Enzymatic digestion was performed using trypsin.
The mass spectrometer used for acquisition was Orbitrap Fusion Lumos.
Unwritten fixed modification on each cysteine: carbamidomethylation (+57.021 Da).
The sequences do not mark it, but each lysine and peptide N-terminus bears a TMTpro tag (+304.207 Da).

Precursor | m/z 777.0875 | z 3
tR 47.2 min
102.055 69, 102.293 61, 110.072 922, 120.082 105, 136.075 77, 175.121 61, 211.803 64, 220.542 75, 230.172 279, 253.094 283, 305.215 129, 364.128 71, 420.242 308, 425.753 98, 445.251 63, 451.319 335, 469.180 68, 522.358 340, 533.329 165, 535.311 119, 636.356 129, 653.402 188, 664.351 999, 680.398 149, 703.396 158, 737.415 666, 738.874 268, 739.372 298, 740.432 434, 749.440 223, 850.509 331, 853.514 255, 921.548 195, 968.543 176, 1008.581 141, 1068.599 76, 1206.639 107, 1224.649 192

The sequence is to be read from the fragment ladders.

Precursor record: m/z 777.0875 | charge 3+ | neutral mass 2328.241 Da.

The y ions, taken from the C-terminus, build up from water plus a proton (19.018):
y1 451.319: +432.301 = K(+304.21)
y2 522.358: +71.039 = A
y3 653.402: +131.044 = M
y4 740.432: +87.030 = S
y5 853.514: +113.082 = L/I
y6 968.543: +115.029 = D
Going from the last y ion to the whole peptide (MH+): 1360.70 = a gap (residues unknown)

b series | from N-terminus | start H+ (1.007):
b1 420.242: +419.235 = D with the terminal +304.21
b2 533.329: +113.087 = L/I
b3 680.398: +147.069 = F
b4 737.415: +57.017 = G
b5 850.509: +113.094 = L/I
b6 921.548: +71.039 = A
b7 1008.581: +87.033 = S
b9 1224.649: +216.068 = maybe D + T, or E + S; order not shown

Joining the ladders at b 1224.649 and y 968.543: 137.06 = H

What the steps support is DLFGLAS[216.068 Da]HDLSMAK; they leave the rest open. Leu and Ile weigh the same, so both are written L.

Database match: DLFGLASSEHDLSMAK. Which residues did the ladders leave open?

- SE: calculated 216.075, observed 216.068
Its calculated mass is 2328.228 Da, and the precursor gives 2328.241.

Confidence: very strong
Peaks accounted for: {"y1": 451.319, "y2": 522.358, "y3": 653.402, "y4": 740.432, "y5": 853.514, "y6": 968.543, "b1": 420.242, "b2": 533.329, "b3": 680.398, "b4": 737.415, "b5": 850.509, "b6": 921.548, "b7": 1008.581, "b9": 1224.649, "b11++": 738.874, "b9-H2O": 1206.639, "int HD": 253.094, "immonium E": 102.055, "immonium H": 110.072, "immonium F": 120.082, "intact tag": 305.215, "b11++ 13C": 739.372}